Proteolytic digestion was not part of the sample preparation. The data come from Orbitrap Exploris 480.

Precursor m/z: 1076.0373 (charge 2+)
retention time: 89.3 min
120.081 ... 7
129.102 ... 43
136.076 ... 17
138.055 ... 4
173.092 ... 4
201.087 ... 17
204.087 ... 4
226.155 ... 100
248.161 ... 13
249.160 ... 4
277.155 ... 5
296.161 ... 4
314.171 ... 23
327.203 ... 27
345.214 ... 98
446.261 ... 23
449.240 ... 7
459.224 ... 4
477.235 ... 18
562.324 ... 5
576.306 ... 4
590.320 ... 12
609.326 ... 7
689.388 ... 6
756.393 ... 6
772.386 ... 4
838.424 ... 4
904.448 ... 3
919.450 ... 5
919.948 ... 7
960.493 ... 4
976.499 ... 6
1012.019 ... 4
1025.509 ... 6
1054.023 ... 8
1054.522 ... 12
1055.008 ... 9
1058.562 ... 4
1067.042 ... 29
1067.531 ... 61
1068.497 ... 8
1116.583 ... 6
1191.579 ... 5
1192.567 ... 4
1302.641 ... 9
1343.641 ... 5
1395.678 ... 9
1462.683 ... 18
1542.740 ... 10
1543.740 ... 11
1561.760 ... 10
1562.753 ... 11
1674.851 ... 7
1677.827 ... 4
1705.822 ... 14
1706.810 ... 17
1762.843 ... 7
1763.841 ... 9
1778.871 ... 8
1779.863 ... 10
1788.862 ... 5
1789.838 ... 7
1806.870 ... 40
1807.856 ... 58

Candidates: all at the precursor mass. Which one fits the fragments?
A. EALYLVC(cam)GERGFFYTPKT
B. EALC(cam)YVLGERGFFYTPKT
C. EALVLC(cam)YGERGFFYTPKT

Answer: A

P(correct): 99%
Annotation: y2 +KT 248.161, y3 +P 345.214, y4 +T 446.261, y5 +Y 609.326, y6 +F 756.393, y8 +GF 960.493, y9 +R 1116.583, y11 +GE 1302.641, y12 +C(cam) 1462.683, y13 +V 1561.760, y14 +L 1674.851, y15²⁺ +Y 919.450, b2 +EA 201.087, b3 +L 314.171, b4 +Y 477.235, b5 +L 590.320, b6 +V 689.388, b10 1191.579, b12 +GF 1395.678, b13 +F 1542.740, b14 +Y 1705.822, b15 +T 1806.870, y3-H2O 327.203, y13-H2O 1543.740, b3-H2O 296.161, b4-H2O 459.224, b15-H2O 1788.862, b15-NH3 1789.838, a2 173.092, a4 449.240, a5 562.324, parent-NH3²⁺ 1067.531, internal PK 226.155, internal LY-CO 249.160, internal LY 277.155, immonium F 120.081, immonium Y 136.076, y15²⁺ 13C 919.948, y13 13C 1562.753